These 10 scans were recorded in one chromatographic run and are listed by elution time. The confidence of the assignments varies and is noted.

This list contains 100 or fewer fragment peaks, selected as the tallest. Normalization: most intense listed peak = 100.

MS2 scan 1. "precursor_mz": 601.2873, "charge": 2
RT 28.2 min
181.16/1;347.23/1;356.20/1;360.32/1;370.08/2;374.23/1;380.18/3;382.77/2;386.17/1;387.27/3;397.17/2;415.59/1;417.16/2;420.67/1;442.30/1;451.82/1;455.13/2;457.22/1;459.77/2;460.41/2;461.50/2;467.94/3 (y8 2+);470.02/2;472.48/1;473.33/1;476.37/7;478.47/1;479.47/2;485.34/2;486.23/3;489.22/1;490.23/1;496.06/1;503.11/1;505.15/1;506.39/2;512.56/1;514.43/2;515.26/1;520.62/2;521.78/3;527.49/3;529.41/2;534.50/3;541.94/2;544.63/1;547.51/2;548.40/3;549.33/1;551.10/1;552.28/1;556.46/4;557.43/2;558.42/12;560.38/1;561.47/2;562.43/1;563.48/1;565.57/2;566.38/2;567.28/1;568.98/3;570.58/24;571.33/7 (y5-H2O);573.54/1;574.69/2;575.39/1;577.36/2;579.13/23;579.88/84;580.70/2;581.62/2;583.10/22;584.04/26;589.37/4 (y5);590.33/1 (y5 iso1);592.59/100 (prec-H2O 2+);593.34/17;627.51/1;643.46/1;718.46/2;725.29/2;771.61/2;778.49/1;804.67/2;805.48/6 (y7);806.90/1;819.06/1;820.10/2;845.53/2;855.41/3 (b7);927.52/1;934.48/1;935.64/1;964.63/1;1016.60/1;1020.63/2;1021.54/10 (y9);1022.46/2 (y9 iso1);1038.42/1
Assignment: [Carbamyl]-HSESEEITVK - likely

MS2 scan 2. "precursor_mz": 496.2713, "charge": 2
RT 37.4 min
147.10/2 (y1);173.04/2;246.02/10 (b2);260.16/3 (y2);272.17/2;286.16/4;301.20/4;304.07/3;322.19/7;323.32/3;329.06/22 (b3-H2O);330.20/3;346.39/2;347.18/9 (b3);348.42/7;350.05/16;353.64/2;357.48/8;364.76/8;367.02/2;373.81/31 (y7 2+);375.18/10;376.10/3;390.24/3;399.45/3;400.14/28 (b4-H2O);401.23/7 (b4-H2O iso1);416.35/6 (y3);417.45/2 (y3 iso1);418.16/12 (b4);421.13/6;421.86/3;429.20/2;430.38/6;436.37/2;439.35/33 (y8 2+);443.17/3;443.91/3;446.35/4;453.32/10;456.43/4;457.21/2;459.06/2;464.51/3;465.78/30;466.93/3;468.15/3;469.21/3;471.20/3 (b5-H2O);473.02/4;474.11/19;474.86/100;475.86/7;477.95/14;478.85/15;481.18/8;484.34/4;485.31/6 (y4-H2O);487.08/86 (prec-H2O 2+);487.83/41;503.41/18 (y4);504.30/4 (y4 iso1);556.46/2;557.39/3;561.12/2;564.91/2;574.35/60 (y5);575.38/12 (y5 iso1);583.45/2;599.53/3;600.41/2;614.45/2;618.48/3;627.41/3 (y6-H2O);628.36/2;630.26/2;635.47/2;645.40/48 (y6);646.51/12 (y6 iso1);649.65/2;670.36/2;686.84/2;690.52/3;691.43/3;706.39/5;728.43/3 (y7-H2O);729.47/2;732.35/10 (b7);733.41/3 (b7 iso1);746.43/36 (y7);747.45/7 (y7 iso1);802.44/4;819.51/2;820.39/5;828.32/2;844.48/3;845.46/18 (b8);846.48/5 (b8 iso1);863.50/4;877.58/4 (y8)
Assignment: [Carbamyl]-AMTAASRIK - probable
Elemental formula: C40H74N14O13S
Calculated monoisotopic mass: 990.5280 Da
Protein's organism: Bacillus subtilis
Residues the ladder does not order: none

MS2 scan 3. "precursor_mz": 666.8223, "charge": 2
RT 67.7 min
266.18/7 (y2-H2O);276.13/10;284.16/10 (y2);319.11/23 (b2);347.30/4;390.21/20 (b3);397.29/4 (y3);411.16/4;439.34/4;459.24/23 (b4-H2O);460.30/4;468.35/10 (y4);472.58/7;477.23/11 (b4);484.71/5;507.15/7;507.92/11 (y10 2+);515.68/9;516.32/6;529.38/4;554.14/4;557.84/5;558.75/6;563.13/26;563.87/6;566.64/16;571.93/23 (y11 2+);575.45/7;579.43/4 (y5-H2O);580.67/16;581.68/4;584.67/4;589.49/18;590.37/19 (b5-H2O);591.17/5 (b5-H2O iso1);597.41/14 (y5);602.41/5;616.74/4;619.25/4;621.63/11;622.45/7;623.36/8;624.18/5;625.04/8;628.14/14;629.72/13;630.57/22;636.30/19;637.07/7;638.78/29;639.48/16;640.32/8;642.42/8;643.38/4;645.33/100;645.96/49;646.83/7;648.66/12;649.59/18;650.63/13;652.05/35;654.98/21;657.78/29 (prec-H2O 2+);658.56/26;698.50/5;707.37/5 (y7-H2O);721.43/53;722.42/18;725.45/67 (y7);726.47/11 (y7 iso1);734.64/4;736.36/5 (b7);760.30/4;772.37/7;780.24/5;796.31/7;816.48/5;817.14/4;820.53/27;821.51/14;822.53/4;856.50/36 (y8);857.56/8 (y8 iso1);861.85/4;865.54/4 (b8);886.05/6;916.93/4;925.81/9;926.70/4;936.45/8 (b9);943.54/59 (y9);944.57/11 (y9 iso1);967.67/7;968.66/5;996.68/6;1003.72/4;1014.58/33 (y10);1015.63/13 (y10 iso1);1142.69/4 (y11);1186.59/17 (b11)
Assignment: [Carbamyl]-FQASMGAEAIHK - probable
Elemental formula: C57H89N17O18S
Calculated monoisotopic mass: 1331.6292 Da
Protein's organism: Bacillus subtilis
Residues the ladder does not order: G6-A7

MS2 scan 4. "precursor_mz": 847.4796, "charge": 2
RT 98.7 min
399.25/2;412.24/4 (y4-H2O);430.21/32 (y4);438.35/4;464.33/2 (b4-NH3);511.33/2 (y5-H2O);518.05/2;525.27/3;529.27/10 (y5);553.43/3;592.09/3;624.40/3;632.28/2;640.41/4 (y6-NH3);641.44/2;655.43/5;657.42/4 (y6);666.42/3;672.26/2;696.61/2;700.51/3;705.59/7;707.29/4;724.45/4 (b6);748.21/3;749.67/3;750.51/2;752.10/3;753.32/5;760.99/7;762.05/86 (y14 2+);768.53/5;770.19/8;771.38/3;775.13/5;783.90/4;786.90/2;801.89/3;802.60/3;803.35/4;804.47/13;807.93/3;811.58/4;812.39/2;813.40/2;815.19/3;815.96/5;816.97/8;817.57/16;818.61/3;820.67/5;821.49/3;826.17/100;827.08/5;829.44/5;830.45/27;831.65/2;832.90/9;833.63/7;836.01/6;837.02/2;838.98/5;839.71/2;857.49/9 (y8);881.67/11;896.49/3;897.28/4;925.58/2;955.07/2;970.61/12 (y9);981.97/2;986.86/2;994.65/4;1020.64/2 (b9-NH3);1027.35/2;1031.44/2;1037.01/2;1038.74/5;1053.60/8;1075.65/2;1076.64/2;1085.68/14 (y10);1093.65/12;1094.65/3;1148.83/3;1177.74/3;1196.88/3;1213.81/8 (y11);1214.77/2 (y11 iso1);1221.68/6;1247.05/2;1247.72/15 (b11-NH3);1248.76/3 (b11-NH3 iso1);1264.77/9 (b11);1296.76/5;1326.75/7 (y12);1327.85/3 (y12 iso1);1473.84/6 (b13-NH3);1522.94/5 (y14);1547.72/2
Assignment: [Carbamyl]-KPVLQDISLQVPEGK - likely; K[Carbamyl]PVLQDISLQVPEGK - unlikely
Protein's organism: Bacillus subtilis

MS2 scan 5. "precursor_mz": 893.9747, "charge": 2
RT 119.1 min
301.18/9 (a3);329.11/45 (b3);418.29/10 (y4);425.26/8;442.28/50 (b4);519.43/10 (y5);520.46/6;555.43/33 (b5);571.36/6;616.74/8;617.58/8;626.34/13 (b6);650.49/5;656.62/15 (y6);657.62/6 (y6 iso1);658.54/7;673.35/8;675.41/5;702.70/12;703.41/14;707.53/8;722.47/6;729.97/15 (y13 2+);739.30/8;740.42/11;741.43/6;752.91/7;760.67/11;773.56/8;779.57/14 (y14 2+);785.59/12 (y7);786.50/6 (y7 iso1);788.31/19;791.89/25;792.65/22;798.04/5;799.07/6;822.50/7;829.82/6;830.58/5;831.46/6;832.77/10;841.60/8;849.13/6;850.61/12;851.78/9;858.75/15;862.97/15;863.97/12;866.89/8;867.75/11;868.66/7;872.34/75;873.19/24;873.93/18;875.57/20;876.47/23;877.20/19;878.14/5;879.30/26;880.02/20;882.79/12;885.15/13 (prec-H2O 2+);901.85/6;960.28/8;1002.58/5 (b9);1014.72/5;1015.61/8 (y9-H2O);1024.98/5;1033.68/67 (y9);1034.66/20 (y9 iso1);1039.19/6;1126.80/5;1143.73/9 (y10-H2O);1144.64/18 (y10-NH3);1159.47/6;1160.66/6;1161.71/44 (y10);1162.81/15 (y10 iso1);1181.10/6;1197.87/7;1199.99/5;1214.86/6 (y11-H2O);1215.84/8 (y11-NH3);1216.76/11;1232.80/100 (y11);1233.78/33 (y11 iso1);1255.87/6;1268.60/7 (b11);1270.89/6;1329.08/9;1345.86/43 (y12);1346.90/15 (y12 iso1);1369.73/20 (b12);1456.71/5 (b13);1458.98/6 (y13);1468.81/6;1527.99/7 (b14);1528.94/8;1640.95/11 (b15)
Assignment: [Carbamyl]-GEVIIAQFTEHTSAIK - probable
Elemental formula: C79H127N21O26
Calculated monoisotopic mass: 1785.9261 Da
Protein's organism: Bacillus subtilis
Residues the ladder does not order: G1-E2, F8-T9

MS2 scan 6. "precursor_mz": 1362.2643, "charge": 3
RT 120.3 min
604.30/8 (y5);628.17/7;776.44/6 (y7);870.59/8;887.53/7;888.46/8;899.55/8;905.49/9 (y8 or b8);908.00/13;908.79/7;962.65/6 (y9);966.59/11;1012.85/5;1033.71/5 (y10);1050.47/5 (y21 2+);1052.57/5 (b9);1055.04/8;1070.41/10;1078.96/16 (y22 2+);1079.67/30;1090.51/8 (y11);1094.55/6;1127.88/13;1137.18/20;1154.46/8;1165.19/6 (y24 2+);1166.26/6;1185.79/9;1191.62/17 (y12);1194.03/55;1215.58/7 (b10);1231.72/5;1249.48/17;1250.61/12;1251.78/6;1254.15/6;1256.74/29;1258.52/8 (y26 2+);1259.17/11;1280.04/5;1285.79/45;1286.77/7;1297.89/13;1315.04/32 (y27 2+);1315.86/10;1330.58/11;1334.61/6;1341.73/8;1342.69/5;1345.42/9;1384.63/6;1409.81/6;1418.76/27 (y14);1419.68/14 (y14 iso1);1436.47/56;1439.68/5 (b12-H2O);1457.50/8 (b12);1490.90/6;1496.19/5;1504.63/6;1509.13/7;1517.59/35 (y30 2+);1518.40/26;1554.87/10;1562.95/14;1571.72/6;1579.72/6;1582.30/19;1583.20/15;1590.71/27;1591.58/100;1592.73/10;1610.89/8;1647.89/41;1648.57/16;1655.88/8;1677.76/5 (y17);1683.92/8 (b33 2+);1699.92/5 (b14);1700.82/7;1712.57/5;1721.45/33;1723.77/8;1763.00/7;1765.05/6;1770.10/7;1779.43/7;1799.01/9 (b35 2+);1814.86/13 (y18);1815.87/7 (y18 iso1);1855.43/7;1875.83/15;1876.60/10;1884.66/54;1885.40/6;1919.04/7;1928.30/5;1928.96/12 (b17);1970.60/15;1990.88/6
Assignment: C[Carbamidomethyl]ASPNDFIFYNQLEGGN[Deamidated]GSVVHSGDNLTGAGEGDDENVK - probable; C[Carbamidomethyl]ASPNDFIFYN[Deamidated]QLEGGNGSVVHSGDNLTGAGEGDDENVK - unlikely
Elemental formula: C171H254N48O67S
Calculated monoisotopic mass: 4083.7665 Da
Protein's organism: Bacillus subtilis
Residues the ladder does not order: C1-F9, N11-Q12, G16-N17, S19-V21, S23-D25, N26-L27, G31-E32, E36-K39

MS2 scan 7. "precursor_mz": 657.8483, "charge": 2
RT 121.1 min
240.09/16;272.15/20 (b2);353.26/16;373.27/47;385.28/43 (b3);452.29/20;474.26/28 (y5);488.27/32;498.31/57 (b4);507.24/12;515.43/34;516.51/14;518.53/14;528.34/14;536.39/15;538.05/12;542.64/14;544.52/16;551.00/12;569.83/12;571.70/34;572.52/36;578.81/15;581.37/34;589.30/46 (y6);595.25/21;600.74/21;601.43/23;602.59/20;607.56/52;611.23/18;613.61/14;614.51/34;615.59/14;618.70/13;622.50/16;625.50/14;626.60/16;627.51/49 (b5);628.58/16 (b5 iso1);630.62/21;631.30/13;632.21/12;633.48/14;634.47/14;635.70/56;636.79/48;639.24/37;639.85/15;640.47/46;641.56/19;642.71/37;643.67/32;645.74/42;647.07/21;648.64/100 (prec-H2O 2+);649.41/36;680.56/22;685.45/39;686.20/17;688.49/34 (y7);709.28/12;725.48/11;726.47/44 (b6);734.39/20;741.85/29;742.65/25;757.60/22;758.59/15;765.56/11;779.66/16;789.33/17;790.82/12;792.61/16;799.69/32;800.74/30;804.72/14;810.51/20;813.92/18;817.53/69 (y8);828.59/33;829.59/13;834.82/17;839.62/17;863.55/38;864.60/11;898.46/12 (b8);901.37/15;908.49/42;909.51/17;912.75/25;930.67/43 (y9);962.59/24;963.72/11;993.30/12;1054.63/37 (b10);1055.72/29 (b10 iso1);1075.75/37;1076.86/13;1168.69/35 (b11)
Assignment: [Carbamyl]-DLLIEVDGGVNK - probable
Elemental formula: C56H95N15O21
Calculated monoisotopic mass: 1313.6827 Da
Protein's organism: Bacillus subtilis
Residues the ladder does not order: D1-L2, G9-V10

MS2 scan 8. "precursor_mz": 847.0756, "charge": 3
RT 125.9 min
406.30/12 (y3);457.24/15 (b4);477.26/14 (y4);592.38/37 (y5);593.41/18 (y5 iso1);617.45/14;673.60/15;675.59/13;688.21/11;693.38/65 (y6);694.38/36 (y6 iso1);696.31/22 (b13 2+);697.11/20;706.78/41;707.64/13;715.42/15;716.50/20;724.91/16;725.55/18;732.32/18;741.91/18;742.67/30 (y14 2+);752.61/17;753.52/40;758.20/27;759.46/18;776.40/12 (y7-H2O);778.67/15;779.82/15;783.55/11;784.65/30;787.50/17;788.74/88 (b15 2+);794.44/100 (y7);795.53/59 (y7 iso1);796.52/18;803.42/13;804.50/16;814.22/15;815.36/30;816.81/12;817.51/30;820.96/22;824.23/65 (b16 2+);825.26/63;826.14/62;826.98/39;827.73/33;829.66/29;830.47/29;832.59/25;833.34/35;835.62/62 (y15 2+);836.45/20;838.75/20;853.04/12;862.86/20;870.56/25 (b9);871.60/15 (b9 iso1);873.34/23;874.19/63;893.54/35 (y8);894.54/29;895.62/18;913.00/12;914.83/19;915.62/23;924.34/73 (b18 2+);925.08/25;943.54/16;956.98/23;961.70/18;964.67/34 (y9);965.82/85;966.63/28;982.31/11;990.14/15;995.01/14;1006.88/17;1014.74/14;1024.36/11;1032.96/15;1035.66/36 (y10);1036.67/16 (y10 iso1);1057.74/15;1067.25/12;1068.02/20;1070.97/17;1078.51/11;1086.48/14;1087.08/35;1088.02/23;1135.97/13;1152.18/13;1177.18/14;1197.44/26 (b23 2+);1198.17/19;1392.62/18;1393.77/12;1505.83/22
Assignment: [Carbamyl]-KGEVSGPTAWDGYIAAVTTDAC[Carbamidomethyl]VK - possible; K[Carbamyl]GEVSGPTAWDGYIAAVTTDAC[Carbamidomethyl]VK - unlikely

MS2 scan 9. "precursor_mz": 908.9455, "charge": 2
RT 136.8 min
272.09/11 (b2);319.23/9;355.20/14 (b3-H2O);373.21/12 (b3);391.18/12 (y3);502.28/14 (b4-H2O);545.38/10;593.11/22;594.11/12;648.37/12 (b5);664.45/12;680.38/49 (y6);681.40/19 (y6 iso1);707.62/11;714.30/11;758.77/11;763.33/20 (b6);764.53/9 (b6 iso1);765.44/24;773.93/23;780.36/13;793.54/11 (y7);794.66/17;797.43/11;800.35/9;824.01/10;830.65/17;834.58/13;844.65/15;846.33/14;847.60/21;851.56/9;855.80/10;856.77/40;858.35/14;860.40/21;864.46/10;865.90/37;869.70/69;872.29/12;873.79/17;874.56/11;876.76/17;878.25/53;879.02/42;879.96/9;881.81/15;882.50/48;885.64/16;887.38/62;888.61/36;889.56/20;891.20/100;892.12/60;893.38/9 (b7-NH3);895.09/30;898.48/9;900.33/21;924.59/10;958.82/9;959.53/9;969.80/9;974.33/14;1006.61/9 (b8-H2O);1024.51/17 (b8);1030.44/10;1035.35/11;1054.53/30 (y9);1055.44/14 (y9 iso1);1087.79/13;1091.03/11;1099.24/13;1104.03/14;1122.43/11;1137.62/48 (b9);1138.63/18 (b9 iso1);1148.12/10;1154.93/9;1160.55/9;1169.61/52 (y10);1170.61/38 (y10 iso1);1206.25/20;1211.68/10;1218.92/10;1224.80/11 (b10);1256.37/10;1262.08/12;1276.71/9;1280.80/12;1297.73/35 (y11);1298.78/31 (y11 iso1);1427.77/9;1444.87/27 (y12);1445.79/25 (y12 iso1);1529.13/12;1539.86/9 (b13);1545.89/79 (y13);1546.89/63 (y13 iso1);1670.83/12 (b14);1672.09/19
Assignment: [Carbamidomethyl]-TITFQDFNLSSDLMK - likely

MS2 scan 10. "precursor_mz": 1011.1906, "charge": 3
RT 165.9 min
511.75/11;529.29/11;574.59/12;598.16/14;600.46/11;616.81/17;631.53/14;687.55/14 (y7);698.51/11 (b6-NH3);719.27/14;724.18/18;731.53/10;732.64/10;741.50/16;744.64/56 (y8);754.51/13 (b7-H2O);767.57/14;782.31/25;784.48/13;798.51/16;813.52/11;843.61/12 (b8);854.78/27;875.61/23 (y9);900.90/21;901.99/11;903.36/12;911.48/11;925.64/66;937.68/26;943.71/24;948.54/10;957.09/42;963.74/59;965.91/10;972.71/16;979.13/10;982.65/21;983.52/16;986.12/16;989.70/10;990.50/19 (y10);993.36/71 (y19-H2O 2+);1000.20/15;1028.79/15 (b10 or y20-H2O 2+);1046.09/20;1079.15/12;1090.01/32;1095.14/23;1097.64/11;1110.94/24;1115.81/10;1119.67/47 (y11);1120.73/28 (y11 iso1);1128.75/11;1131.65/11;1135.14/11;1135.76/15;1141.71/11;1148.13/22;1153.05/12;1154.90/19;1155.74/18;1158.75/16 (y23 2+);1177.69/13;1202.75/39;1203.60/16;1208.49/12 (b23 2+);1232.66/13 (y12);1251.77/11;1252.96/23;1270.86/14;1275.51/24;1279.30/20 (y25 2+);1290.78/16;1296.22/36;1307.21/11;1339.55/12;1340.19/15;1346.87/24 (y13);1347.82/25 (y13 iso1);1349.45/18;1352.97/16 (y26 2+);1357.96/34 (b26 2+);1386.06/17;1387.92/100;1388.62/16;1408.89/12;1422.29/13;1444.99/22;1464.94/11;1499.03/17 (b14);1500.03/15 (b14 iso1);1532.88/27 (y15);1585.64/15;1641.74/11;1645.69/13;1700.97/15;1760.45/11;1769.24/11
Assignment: NLVFQIGANATQQISVNIEDMGADALGIK at M+1 - possible; NLVFQIGAN[Deamidated]ATQQISVNIEDMGADALGIK - unlikely; NLVFQIGANATQQISVN[Deamidated]IEDMGADALGIK - unlikely

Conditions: Origin (species): Bacillus subtilis subsp. subtilis str. 168. Recorded for this sample: strain: 168 trp+; material: cells; extract: Lys-C digest; method: LTQ Orbitrap Elite, CID. Precursor fragmentation: CID. Fragment masses are of low resolution, good to about 0.5 m/z.